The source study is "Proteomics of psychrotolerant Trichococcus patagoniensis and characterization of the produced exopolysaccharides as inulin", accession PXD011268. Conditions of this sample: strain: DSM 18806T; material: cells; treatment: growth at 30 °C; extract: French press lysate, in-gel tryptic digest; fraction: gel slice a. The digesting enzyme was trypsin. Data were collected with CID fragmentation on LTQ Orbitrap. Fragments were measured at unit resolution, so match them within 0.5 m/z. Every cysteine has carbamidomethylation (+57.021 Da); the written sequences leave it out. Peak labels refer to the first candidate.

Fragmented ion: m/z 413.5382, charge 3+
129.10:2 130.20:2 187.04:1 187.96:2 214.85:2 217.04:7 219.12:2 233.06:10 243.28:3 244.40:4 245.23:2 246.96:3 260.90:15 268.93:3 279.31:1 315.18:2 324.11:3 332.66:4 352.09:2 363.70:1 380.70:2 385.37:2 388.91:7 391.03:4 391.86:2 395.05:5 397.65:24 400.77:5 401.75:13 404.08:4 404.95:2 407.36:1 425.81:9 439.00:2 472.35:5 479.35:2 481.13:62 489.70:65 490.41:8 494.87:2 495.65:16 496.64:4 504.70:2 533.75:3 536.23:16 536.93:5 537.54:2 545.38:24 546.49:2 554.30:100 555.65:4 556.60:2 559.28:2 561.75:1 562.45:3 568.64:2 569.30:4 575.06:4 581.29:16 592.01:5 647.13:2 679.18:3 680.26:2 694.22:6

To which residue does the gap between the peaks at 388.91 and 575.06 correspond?
The spacing comes out at 186.15. That corresponds to tryptophan (W), residue mass 186.08.

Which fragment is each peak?
536.23 y5, 332.66 y6++, 425.81 y7++, 489.70 y8++, 554.30 y9++, 260.90 b2, 388.91 b3, 575.06 b4, 545.38 y9-H2O++, 233.06 a2

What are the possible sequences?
{"MEQWQGFKGK": 0.99}